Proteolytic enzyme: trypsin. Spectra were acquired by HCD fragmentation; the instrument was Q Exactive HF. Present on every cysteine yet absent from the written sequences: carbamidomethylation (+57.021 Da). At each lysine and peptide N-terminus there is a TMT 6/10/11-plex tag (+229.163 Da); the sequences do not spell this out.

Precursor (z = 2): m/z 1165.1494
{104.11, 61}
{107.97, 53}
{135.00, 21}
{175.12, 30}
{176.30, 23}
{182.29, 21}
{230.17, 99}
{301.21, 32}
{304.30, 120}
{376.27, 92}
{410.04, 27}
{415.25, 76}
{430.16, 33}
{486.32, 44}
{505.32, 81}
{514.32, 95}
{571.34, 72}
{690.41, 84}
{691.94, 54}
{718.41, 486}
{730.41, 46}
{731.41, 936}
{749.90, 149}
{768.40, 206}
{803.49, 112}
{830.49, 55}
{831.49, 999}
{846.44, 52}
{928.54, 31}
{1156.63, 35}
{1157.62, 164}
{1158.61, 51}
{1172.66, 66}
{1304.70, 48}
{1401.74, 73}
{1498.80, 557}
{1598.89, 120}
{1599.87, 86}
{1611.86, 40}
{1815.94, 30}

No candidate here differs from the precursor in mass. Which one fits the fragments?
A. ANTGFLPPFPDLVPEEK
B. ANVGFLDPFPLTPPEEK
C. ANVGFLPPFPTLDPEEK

C - ANVGFLPPFPTLDPEEK. b and y ions matched in the spectrum: 7 for A, 14 for B and 20 for C.

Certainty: 99%
Ions assigned:
230.17 → tag ion
301.21 → b(1)
376.27 → y(1)
415.25 → b(2)
486.32 → a(3)
505.32 → y(2)
514.32 → b(3)
571.34 → b(4)
690.41 → a(5)
718.41 → b(5)
731.41 → y(4)
749.90 → y(11)^2
831.49 → b(6)
846.44 → y(5)
928.54 → b(7)
1156.63 → parent-17^2
1157.62 → y(8)
1172.66 → b(9)
1304.70 → y(9)
1401.74 → y(10)
1498.80 → y(11)
1598.89 → b(13)
1611.86 → y(12)
1815.94 → y(14)